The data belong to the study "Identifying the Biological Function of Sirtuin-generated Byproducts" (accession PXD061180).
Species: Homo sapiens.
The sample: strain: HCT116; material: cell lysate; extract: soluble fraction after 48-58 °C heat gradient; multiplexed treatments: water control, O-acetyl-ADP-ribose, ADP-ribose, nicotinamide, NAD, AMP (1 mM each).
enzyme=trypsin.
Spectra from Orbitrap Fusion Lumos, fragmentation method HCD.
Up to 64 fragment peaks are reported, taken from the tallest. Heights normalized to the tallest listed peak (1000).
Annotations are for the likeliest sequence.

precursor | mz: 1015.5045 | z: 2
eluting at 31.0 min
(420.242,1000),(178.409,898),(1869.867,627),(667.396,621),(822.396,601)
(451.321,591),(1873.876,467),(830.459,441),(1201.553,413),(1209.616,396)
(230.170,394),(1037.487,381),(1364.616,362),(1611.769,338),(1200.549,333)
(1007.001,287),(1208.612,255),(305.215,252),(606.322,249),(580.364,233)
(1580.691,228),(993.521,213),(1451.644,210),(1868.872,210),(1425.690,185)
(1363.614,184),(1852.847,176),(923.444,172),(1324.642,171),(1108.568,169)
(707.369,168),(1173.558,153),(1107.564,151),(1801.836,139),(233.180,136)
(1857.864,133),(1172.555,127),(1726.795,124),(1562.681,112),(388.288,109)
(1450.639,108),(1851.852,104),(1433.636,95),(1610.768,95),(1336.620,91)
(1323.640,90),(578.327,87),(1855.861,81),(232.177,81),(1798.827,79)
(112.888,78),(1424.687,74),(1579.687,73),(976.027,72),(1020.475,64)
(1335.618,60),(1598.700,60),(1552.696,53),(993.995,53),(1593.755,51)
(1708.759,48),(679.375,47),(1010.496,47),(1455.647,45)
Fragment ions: {"y1 +K[TMTpro]": 451.321, "y2 +E": 580.364, "y3 +S": 667.396, "y4 +Y": 830.459, "y5 +Y": 993.521, "y6 +N": 1107.564, "y7 +T": 1208.612, "y8 +D": 1323.640, "y9 +T": 1424.687, "y10 +W": 1610.768, "b1 +[TMTpro]-D": 420.242, "b2 +W": 606.322, "b3 +T": 707.369, "b4 +D": 822.396, "b5 +T": 923.444, "b6 +N": 1037.487, "b7 +Y": 1200.549, "b8 +Y": 1363.614, "b9 +S": 1450.639, "b10 +E": 1579.687, "y10-NH3": 1593.755, "a2": 578.327, "a3": 679.375, "a7": 1172.555, "a8": 1335.618, "parent-NH3 2+": 1007.001, "intact tag": 305.215, "y6 M+1": 1108.568, "a7 M+1": 1173.558, "b7 M+1": 1201.553, "a8 M+1": 1336.620}
Peptide candidates:
- [TMTpro]-DWTDTNYYSEK[TMTpro] (0.99)
PTMs: a TMTpro tag on the N-terminus and a TMTpro tag on K11; Molecular formula: C79[13C]14H134N16[15N]4O30; Backbone bonds with an ion: 10 of 10; Species: Homo sapiens; Measured neutral mass: 2028.994 Da; Residues whose order the peaks leave open: none